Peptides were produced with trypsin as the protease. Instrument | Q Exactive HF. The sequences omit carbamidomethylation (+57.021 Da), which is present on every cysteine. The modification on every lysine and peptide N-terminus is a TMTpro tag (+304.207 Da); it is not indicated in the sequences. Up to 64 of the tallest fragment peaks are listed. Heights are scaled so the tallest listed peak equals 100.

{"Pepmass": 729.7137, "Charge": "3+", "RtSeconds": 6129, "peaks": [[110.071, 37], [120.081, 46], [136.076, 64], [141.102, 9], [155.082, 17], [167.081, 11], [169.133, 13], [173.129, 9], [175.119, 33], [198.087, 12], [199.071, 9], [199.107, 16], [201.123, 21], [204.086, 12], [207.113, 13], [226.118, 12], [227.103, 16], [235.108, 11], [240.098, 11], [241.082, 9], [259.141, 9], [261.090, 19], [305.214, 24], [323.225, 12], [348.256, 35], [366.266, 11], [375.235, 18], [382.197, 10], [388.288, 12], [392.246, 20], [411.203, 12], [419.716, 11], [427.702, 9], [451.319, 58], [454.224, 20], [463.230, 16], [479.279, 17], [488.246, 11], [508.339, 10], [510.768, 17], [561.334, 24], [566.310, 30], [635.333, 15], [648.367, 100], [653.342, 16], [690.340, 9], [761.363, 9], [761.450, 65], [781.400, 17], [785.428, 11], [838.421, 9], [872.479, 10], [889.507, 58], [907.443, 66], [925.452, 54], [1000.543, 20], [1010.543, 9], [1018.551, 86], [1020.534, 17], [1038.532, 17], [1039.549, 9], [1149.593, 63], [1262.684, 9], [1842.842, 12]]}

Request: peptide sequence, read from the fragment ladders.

A neutral mass of 2186.119 Da follows from the precursor at m/z 729.7137 with charge 3+.

In the y series, reading runs from the C-terminus and begins at water plus a proton (19.018):
y1 175.119: +156.101 = R
y3 375.235: +200.116 = possibly L/I + S, or T + V
y? 561.334: +186.099 = possibly W, or S + V
y? 648.367: +87.033 = S
y? 761.450: +113.083 = L/I
y? 889.507: +128.057 = Q
y? 1018.551: +129.044 = E
y? 1149.593: +131.042 = M
y? 1262.684: +113.091 = L/I
Step from the final y ion to the whole peptide (MH+): 924.44 = an unassigned stretch

b series, N-terminal residue first, counted from a proton (1.007):
b1 392.246: +391.239 = S with the terminal +304.21
b2 479.279: +87.033 = S
b3 566.310: +87.031 = S
b4 653.342: +87.032 = S
b5 781.400: +128.058 = Q
b6 838.421: +57.021 = G
b7 925.452: +87.031 = S
b8 1038.532: +113.080 = L/I

Together the steps give SSSSQGSLMEQLS{186.099}{200.116}R, with each open stretch written as its mass. I and L are not distinguished.

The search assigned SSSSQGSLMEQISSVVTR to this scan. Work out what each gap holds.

186.099: SV, 186.100 by calculation
200.116: VT, 200.116 by calculation
Whole peptide: calculated 2186.117 Da, measured 2186.119.

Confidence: 99%
Assignments: 175.12 (y1), 375.24 (y3), 561.33 (y5), 648.37 (y6), 761.45 (y7), 889.51 (y8), 1018.55 (y9), 1149.59 (y10), 1262.68 (y11), 392.25 (b1), 479.28 (b2), 566.31 (b3), 653.34 (b4), 781.40 (b5), 838.42 (b6), 925.45 (b7), 1038.53 (b8), 259.14 (y2-NH3), 872.48 (y8-NH3), 1000.54 (y9-H2O), 635.33 (b4-H2O), 907.44 (b7-H2O), 1020.53 (b8-H2O), 1010.54 (a8), 173.13 (SL-CO internal), 201.12 (SL internal), 261.09 (ME internal), 305.21 (whole tag)